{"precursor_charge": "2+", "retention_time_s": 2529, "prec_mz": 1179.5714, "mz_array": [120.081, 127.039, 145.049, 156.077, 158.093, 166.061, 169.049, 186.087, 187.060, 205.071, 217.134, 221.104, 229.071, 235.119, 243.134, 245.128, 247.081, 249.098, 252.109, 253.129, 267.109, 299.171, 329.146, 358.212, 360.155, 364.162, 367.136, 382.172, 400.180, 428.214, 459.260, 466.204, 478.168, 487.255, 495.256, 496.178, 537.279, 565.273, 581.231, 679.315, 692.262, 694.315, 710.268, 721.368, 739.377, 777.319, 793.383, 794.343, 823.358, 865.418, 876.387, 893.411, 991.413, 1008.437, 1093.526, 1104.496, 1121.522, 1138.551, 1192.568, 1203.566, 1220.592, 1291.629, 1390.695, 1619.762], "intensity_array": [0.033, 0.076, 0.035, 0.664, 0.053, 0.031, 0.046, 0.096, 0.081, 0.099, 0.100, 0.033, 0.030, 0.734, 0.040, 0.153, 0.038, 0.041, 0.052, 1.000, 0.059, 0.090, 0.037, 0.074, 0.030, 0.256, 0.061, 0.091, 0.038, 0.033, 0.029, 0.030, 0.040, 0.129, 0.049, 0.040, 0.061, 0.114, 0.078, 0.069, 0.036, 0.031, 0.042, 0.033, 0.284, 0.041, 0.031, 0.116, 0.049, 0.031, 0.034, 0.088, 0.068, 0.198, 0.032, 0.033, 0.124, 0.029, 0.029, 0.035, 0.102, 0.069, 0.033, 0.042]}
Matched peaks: 120.081 [F immonium] | 156.077 [y1] | 158.093 [a2] | 186.087 [b2] | 217.134 [internal PF-CO] | 235.119 [y2-H2O] | 243.134 [internal IE] | 245.128 [internal PF] | 249.098 [internal EH-H2O] | 252.109 [internal HN] | 253.129 [y2] | 267.109 [internal EH] | 299.171 [b3] | 329.146 [internal NDV] | 358.212 [internal PFI] | 360.155 [internal DPF] | 364.162 [y3-H2O] | 367.136 [internal HND] | 382.172 [y3] | 400.180 [internal AVND] | 428.214 [b4] | 466.204 [internal HNDV] | 487.255 [internal PFIE] | 495.256 [y4] | 496.178 [internal EHND] | 537.279 [a5] | 565.273 [b5] | 679.315 [b6] | 721.368 [y6-H2O] | 739.377 [y6] | 777.319 [b7-NH3] | 794.343 [b7] | 865.418 [a8] | 876.387 [b8-NH3] | 893.411 [b8] | 991.413 [b9-NH3] | 1008.437 [b9] | 1093.526 [b20-NH3^2] | 1104.496 [b10-NH3] | 1121.522 [b10] | 1138.551 [y10] | 1203.566 [b11-NH3] | 1220.592 [b11] | 1291.629 [b12] | 1390.695 [b13] | 1619.762 [b15]
Candidate: NAIEHNDVDIVAVNDPFIEPH (99%)
Mods: none
Molecular formula: C104H156N28O35
Calculated monoisotopic mass: 2357.1288 Da
Precursor mass error: -0.2 ppm
Explained intensity: 87%
Backbone bonds with an ion: 17 of 20
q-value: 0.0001

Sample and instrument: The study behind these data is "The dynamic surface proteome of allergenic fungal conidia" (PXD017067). The enzyme used for digestion was trypsin. MS/MS acquired on Q Exactive.